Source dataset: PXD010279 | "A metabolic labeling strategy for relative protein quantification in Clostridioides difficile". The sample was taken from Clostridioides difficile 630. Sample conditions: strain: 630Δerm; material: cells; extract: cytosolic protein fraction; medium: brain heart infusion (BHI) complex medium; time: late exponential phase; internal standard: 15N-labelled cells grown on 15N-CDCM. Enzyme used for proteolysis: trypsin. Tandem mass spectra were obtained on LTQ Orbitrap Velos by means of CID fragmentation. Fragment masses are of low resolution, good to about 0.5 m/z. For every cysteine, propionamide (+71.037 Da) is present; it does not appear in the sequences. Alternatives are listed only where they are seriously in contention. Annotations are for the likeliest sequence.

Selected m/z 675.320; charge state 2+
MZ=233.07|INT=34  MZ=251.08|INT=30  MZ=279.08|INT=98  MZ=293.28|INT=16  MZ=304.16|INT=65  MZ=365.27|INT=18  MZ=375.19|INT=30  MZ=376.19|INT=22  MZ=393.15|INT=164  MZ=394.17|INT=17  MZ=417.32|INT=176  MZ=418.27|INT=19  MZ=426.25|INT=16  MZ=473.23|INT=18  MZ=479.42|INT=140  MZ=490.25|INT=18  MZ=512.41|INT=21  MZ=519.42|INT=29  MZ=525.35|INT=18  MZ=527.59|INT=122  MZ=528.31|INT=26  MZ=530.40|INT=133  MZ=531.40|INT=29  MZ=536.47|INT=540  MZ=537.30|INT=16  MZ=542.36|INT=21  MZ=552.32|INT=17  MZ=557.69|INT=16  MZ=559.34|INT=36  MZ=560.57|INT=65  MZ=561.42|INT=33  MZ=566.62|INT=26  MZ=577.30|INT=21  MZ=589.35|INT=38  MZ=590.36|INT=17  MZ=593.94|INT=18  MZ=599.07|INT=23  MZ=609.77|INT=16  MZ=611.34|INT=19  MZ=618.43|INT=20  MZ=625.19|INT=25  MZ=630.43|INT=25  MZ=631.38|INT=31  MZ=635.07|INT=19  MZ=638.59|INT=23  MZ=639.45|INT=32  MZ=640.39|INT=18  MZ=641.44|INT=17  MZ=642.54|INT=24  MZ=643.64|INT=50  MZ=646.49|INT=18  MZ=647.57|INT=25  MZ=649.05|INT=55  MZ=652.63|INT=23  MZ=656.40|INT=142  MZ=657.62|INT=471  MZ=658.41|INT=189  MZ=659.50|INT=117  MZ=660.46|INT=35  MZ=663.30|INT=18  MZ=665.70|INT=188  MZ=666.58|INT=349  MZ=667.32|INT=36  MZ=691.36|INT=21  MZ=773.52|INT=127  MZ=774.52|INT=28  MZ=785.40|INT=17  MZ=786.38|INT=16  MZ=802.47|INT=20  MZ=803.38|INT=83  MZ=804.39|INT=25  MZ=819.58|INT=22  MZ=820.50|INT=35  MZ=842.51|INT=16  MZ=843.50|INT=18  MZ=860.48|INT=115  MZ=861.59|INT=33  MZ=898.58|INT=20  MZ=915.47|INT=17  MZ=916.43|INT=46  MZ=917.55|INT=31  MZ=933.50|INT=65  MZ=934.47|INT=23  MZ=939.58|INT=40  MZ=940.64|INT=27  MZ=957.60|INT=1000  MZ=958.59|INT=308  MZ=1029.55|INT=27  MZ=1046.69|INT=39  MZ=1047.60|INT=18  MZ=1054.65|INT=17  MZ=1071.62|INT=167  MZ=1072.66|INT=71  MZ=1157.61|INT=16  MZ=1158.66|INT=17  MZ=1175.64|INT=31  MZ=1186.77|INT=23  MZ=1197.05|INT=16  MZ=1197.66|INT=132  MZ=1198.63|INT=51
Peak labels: {"y2+": 304.16, "y3+": 417.32, "y4+": 530.40, "y6+": 773.52, "y7+": 860.48, "y8+": 957.60, "y8++": 479.42, "y9+": 1071.62, "y9++": 536.47, "y10+": 1186.77, "b2+": 279.08, "b3+": 393.15, "b5+": 577.30, "b6+": 691.36, "b7+": 820.50, "b8+": 933.50, "b9+": 1046.69, "b10+": 1175.64, "y4-H2O+": 512.41, "y8-H2O+": 939.58, "y9-H2O++": 527.59, "b3-H2O+": 375.19, "b5-H2O+": 559.34, "b7-NH3+": 803.38, "b8-NH3+": 916.43, "b9-NH3+": 1029.55, "a2+": 251.08, "precursor-H2O++": 666.58, "b3+ M+1": 394.17, "y3+ M+1": 418.27, "y4+ M+1": 531.40, "y6+ M+1": 774.52, "b7-NH3+ M+1": 804.39, "y7+ M+1": 861.59, "b8-NH3+ M+1": 917.55, "b8+ M+1": 934.47, "y8+ M+1": 958.59, "b9+ M+1": 1047.60, "y9+ M+1": 1072.66}
Peptide call: YDNPSNEILER - 99%
Monoisotopic mass: 1348.6259 Da
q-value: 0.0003
Species: Clostridioides difficile
Observed mass: 1348.625 Da